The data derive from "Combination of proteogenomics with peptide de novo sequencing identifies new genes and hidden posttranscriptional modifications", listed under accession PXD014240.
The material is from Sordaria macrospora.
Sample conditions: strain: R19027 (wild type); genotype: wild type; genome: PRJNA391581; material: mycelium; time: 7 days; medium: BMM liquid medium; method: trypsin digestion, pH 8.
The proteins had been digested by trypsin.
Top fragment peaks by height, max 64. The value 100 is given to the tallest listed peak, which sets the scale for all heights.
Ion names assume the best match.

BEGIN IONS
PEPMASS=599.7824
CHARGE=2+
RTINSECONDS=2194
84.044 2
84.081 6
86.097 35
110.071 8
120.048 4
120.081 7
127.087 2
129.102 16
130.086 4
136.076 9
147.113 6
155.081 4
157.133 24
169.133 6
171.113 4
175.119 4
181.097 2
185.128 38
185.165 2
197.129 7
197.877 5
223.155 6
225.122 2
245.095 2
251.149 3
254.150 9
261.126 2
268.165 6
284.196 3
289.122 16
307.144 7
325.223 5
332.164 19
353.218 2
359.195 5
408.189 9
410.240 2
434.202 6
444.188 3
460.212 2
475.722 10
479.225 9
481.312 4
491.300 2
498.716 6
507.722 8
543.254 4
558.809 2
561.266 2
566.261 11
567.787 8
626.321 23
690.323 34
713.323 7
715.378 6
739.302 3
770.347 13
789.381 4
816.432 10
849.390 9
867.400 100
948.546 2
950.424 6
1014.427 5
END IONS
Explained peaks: 147.113 = y1 +K, 307.144 = y2 +C(cam), 408.189 = y3 +T, 479.225 = y4 +A, 566.261 = y5 +S, 713.323 = y6 +F, 770.347 = y7 +G, 867.400 = y8 +P, 434.202 = y8 2+, 1014.427 = y9 +M(ox), 507.722 = y9 2+, 185.128 = b2 +AI, 332.164 = b3 +M(ox), 129.102 = y1-H2O, 130.086 = y1-NH3, 849.390 = y8-H2O, 475.722 = y9-CH4SO 2+, 498.716 = y9-H2O 2+, 268.165 = b3-CH4SO, 157.133 = a2, 127.087 = internal-PG-CO, 155.081 = internal-PG, 245.095 = internal-M(ox)P, 261.126 = internal-IM(ox), 561.266 = internal-PGFSAT, 84.081 = Imm-K-NH3, 86.097 = Imm-L/I, 120.081 = Imm-F
Peptide: AIM(ox)PGFSATC(cam)K [0.99]
Modifications: oxidation on M3 and carbamidomethylation on C10; Molecular formula: C51H83N13O16S2; Calculated mass: 1197.5522 Da; Mass error: -1.6 ppm; Protein: Uncharacterized protein (SMACR_08466, A0A8S8ZC43); Location: 35-45; Protein's organism: Sordaria macrospora; Measured neutral mass: 1197.550 Da